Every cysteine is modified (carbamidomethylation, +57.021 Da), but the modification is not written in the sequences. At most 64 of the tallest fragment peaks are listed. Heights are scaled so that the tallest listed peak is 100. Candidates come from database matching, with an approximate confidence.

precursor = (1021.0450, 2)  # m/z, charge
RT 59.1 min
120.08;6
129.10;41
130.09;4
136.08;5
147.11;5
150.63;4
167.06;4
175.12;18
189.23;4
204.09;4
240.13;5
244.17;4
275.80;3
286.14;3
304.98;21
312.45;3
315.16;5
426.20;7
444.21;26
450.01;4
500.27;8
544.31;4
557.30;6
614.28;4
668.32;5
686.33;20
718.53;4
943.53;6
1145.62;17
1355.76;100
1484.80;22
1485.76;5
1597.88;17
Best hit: GEKELEPITTSQALQIAGR [fairly confident, 90%]
Chemical formula: C87H149N25O31; Theoretical neutral mass: 2040.0851 Da; Bonds covered: 8 of 18; Organism: Mus musculus; Measured neutral mass: 2040.075 Da
What each peak is: 175.12 y1; 315.16 b3; 426.20 b4-H2O; 444.21 b4; 500.27 int(EKEL); 544.31 y5; 557.30 b5; 668.32 b6-H2O; 686.33 b6; 943.53 y9; 1145.62 y11; 1355.76 y13; 1484.80 y14; 1597.88 y15

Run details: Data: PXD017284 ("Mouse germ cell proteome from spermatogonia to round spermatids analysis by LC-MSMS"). The sample derives from Mus musculus. Recorded for this sample: material: male germ cells; fraction: fraction 2. Cleavage enzyme: trypsin. Spectra were acquired by HCD fragmentation; the instrument was Q Exactive HF.